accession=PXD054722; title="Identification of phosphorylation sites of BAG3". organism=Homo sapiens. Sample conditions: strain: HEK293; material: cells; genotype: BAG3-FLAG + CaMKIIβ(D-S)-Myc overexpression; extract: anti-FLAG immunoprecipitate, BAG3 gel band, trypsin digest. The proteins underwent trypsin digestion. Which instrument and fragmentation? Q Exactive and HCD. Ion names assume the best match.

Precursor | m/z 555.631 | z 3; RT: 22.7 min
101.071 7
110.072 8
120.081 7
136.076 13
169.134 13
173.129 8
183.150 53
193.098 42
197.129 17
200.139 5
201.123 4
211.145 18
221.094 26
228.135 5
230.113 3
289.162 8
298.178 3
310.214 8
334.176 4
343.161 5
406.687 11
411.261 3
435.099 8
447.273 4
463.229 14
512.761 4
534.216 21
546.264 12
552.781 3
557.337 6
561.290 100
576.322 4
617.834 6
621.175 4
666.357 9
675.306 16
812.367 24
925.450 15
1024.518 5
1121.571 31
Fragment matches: 289.162 [y(2)]; 546.264 [y(5)]; 675.306 [y(6)]; 812.367 [y(7)]; 406.687 [y(7)++]; 925.450 [y(8)]; 463.229 [y(8)++]; 1024.518 [y(9)]; 512.761 [y(9)++]; 1121.571 [y(10)]; 561.290 [y(10)++]; 617.834 [y(11)++]; 666.357 [y(12)++]; 221.094 [b(2)]; 334.176 [b(3)]; 552.781 [y(10)-NH3++]; 193.098 [a(2)]; 169.134 [internal-PV-CO]; 183.150 [internal-IP-CO]; 197.129 [internal-PV]; 211.145 [internal-IP]; 310.214 [internal-IPV]; 447.273 [internal-PVLH]; 110.072 [imm. H]; 136.076 [imm. Y]
Sequences that fit:
#1 GYIPIPVLHEGAENR (99%)
Matched intensity: 83%
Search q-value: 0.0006
From protein: BAG family molecular chaperone regulator 3 (BAG3, O95817)
Organism: Homo sapiens
Observed mass: 1663.871 Da
Order not fixed by the main ion series: G1-Y2, G11-E13, N14-R15